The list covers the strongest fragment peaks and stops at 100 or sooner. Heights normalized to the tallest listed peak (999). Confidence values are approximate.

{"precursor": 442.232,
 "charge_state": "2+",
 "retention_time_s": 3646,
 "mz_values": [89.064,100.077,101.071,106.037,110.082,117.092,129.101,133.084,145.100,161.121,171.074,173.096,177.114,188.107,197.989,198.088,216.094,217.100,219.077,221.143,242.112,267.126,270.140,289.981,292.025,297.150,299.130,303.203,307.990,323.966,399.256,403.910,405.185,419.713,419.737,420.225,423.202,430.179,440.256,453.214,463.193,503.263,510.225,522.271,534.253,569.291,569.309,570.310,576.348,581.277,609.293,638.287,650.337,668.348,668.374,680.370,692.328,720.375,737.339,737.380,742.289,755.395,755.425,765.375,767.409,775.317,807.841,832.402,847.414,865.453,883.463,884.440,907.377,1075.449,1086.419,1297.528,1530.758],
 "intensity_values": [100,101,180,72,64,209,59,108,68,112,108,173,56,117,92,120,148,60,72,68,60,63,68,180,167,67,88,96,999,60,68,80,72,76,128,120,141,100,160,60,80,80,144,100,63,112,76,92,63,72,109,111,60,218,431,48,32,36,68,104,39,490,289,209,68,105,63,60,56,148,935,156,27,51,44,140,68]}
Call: [Carbamidomethyl]-ASVEHGVK, probability 0.75
Neutral mass: 882.449 Da
Peak annotations:
* 101.07 = a1
* 129.10 = y1-18
* 198.09 = b2-18
* 216.09 = b2
* 297.15 = b3-18
* 303.20 = y3
* 423.20 = VEHG internal
* 440.26 = y4
* 569.31 = y5
* 581.28 = b5
* 638.29 = b6
* 668.37 = y6
* 737.38 = y7-18
* 755.40 = y7
* 883.46 = p

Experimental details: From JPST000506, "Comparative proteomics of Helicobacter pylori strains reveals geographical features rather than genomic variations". Sample conditions: organism: Helicobacter pylori. The digestion used trypsin.